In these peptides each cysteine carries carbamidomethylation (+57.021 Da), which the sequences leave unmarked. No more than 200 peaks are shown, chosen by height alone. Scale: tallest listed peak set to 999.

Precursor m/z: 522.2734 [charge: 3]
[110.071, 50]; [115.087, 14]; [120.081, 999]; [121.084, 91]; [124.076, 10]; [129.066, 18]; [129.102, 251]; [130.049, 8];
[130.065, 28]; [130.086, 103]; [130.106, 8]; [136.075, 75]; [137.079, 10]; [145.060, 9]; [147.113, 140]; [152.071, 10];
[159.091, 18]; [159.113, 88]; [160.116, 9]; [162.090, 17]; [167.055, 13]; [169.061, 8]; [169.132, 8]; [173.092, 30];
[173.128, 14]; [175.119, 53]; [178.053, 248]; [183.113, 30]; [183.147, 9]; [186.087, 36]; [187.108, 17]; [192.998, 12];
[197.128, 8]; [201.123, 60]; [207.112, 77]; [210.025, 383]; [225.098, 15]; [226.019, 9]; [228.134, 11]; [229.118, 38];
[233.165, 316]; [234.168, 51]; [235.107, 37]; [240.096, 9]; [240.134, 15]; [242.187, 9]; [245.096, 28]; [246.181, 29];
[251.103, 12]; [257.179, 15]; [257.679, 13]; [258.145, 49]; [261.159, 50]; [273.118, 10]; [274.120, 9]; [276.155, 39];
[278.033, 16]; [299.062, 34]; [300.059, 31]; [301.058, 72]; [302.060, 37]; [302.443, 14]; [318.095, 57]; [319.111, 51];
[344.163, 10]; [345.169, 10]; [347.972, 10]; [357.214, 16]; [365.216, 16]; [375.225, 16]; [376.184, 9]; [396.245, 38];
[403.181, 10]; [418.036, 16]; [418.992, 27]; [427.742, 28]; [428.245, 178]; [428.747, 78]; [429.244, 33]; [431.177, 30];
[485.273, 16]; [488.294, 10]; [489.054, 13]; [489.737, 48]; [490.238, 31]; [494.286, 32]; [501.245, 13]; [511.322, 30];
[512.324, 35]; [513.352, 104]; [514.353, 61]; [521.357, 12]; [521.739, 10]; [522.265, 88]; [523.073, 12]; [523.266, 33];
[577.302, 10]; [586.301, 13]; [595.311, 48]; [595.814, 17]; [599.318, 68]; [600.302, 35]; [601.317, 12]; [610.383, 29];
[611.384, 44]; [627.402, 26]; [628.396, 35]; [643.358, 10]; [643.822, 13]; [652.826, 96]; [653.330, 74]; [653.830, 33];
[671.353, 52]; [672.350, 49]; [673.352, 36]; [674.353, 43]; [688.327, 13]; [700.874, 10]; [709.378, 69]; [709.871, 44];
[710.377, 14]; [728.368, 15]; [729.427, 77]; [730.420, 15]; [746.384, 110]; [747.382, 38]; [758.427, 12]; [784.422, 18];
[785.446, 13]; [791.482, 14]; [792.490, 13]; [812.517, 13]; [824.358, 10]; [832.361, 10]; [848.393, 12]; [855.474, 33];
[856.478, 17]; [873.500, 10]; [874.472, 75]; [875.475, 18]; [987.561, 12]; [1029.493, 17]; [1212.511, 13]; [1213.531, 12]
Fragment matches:
147.113	y1
276.155	y2
375.225	y3
599.318	y5
746.384	y6
874.472	y7
987.561	y8
494.286	y8²⁺
595.311	y10²⁺
652.826	y11²⁺
709.378	y12²⁺
261.159	b2
376.184	b3
129.102	y1-H2O
130.086	y1-NH3
258.145	y2-H2O
357.214	y3-H2O
728.368	y6-H2O
485.273	y8-H2O²⁺
586.301	y10-H2O²⁺
643.822	y11-H2O²⁺
233.165	a2
201.123	internal LD-CO
207.112	internal FS-CO
225.098	internal SH
229.118	internal LD
235.107	internal FS
242.187	internal IK
318.095	internal DSN[Deamidated]
431.177	internal LDSN[Deamidated]
110.071	imm(H)
120.081	imm(F)
121.084	imm(F) 13C
234.168	a2 13C
595.814	y10²⁺ 13C
653.330	y11²⁺ 13C
653.830	y11²⁺ 13C2
747.382	y6 13C
875.475	y7 13C
Possible sequences:
- FLDSN[Deamidated]IKFSHVEK (0.95)
PTMs: deamidation on N5
Precursor error: +3.2 ppm
Intensity explained: 49%
Backbone bonds with an ion: 10 of 12
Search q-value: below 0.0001
Measured neutral mass: 1563.798 Da
Order not fixed by the main ion series: S4-N5, S9-H10

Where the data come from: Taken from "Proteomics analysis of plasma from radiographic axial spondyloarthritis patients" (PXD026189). Sampled organism(s): Homo sapiens. Enzyme used for proteolysis: trypsin. Tandem mass spectra were obtained on Q Exactive HF.